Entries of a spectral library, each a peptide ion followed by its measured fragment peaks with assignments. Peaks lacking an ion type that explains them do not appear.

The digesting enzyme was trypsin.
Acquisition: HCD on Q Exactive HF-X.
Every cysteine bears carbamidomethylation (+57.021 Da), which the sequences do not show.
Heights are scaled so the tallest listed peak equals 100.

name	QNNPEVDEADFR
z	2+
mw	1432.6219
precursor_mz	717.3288
m/z Intensity annotation
101.073 22 a1
102.057 15 immonium E
120.083 28 immonium F
175.121 25 y1
225.102 20 b2-H2O
226.086 29 b2-NH3
243.112 39 b2
322.192 98 y2
339.145 22 b3-H2O
340.128 30 b3-NH3
357.154 21 b3
440.219 15 int NPEV
539.253 35 y9 2+
637.301 21 y5
708.329 68 p-H2O 2+
752.331 52 y6
851.401 44 y7
1077.499 100 y9
1191.548 24 y10
END
Estimated confidence: 0.99

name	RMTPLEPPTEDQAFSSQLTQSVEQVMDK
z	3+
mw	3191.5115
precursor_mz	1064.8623
m/z Intensity annotation
101.073 3 immonium Q
120.083 8 immonium F
129.104 5 y1-H2O
130.088 4 y1-NH3
147.115 9 y1
262.144 12 y2
389.202 10 b3
393.186 26 y3
492.256 12 y4
599.340 10 b5
620.317 8 y5
668.293 8 int PPTEDQ
700.393 4 a6
728.387 100 b6
733.861 18 b13 2+
749.359 14 y6
807.398 9 b14 2+
825.435 3 b7
848.430 8 y7
850.915 5 b15 2+
885.927 3 b16-NH3 2+
935.464 21 y8
949.453 3 b17-H2O 2+
958.467 4 b17 2+
1015.001 9 b18 2+
1046.497 6 y9-NH3
1152.576 4 b10
1164.574 25 y10
1233.099 13 y22 2+
1267.614 3 b11
1277.658 11 y11
1466.704 7 b13
1492.756 6 y13
1579.799 6 y14
1613.797 5 b14
END
Estimated confidence: 0.99

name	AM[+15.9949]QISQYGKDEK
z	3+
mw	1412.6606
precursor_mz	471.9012
m/z Intensity annotation
101.073 22 immonium Q
102.057 56 immonium E
129.104 100 y1-H2O
130.088 21 y1-NH3
136.078 42 immonium Y
147.115 49 y1
155.084 35 b2-CH4SO
219.083 51 b2
258.149 53 y2-H2O
276.160 59 y2
347.143 18 b3
391.188 15 y3
450.566 25 p-CH4SO 3+
450.903 32 p-CH4SO 3+ 13C
477.736 36 y8 2+
576.305 36 y5
589.306 41 y10-H2O 2+
589.799 47 y10-NH3 2+
598.306 15 y10 2+
739.371 39 y6
954.455 35 y8
END
Estimated confidence: 0.99

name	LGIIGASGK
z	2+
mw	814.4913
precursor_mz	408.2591
m/z Intensity annotation
129.104 33 y1-H2O
130.088 13 y1-NH3
143.120 5 a2
147.115 36 y1
171.115 10 b2
186.126 14 y2-H2O
187.110 4 y2-NH3
198.090 8 int GAS-H2O
204.137 100 y2
216.101 7 int GAS
284.200 7 b3
291.171 8 y3
419.232 28 y5
532.316 27 y6
645.403 8 y7
702.425 22 y8
END
Estimated confidence: 0.98